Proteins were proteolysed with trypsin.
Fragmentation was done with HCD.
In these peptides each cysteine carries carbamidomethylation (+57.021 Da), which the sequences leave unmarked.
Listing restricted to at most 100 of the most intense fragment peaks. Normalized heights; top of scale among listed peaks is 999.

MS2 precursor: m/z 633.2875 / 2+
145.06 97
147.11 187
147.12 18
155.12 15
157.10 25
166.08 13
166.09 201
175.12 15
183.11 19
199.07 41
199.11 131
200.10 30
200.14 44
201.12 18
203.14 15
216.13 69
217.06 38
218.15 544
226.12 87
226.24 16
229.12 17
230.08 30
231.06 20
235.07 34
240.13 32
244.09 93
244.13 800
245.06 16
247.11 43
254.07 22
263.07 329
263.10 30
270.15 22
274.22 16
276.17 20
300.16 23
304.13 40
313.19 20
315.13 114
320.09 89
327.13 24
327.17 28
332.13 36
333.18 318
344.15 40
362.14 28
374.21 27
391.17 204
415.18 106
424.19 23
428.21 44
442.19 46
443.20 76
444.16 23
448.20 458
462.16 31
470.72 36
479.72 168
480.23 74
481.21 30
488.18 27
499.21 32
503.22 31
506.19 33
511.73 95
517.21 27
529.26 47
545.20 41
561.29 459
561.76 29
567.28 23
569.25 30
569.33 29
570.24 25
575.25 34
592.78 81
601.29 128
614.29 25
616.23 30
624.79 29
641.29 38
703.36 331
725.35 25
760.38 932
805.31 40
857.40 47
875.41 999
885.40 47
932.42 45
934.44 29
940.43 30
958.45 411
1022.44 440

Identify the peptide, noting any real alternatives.
  SGVM[Oxidation]DGAALDDAK - 0.99

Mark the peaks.
147.11: y1 +K | 218.15: y2 +A | 333.18: y3 +D | 448.20: y4 +D | 561.29: y5 +L | 703.36: y7 +AA | 760.38: y8 +G | 875.41: y9 +D | 1022.44: y10 +M[Oxidation] | 511.73: y10++ | 145.06: b2 +SG | 244.13: b3 +V | 391.17: b4 +M[Oxidation] | 506.19: b5 +D | 200.14: y2-H2O | 201.12: y2-NH3 | 857.40: y9-H2O | 958.45: y10-CH4SO | 479.72: y10-CH4SO++ | 503.22: y10-NH3++ | 226.12: b3-H2O | 327.17: b4-CH4SO | 442.19: b5-CH4SO | 488.18: b5-H2O | 499.21: b6-CH4SO | 545.20: b6-H2O | 616.23: b7-H2O | 641.29: b8-CH4SO | 216.13: a3 | 601.29: p-CH4SO++ | 157.10: internal GV | 200.10: internal GAA | 229.12: internal LD | 231.06: internal DD | 235.07: internal M[Oxidation]D-CO | 244.09: internal DGA | 247.11: internal VM[Oxidation] | 263.07: internal M[Oxidation]D | 300.16: internal ALD | 304.13: internal GVM[Oxidation] | 313.19: internal GAAL | 315.13: internal DGAA | 320.09: internal M[Oxidation]DG | 344.15: internal LDD | 415.18: internal ALDD

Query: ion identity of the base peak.
Ion: y9. m/z: 875.41. Corresponds to the last 9 residues (DGAALDDAK), charge 1+.

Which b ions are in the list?
b2, b3, b4 and b5.